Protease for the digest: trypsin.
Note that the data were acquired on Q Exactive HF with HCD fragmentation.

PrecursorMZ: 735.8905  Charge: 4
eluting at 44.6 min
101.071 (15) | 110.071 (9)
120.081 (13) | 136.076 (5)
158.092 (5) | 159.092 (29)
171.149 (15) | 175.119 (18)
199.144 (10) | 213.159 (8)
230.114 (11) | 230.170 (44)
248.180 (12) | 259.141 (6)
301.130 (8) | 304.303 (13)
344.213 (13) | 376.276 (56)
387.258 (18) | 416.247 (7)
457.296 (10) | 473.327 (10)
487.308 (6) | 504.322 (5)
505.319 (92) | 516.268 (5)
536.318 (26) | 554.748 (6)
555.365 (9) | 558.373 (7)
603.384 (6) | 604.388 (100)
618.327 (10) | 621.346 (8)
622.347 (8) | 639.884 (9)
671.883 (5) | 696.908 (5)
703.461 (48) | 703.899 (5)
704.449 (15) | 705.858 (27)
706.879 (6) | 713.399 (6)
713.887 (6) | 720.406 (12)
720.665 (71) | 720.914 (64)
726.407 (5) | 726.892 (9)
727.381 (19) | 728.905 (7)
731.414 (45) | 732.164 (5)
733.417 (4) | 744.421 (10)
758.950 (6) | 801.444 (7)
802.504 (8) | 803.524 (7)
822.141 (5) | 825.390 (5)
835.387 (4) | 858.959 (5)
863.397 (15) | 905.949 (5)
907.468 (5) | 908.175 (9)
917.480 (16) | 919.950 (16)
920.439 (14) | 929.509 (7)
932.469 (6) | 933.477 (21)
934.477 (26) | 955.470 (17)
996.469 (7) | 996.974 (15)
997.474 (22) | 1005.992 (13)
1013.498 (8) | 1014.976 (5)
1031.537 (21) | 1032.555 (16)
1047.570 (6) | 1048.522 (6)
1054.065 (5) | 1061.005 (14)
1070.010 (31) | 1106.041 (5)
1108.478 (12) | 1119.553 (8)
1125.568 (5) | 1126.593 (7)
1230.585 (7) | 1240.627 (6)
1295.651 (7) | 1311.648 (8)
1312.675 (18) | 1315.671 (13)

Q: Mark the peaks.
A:
376.28	y1
505.32	y2
604.39	y3
703.46	y4
618.33	b4
731.41	b5
917.48	b6
1031.54	b7
863.40	b14^2
919.95	b15^2
955.47	b16^2
1005.99	b17^2
1070.01	b18^2
1119.55	b19^2
487.31	y2-H2O
713.40	b5-H2O
996.97	b17-H2O^2
997.47	b17-NH3^2
1061.01	b18-H2O^2
101.07	Q immonium
110.07	H immonium
159.09	W immonium
230.17	whole tag

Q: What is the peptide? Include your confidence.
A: (+229.16)-GETTLWNPGC(+57.02)DHAGIATQVVVEK(+229.16)
Probability correct: 99%

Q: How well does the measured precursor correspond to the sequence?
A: Calculated m/z 735.8877 implies an error of +3.8 ppm.

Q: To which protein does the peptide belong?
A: Valine--tRNA ligase (Vars1, Q04462), residues 372 to 394 (other genes whose proteins hold it: 1).

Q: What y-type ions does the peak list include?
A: y1, y2, y3 and y4.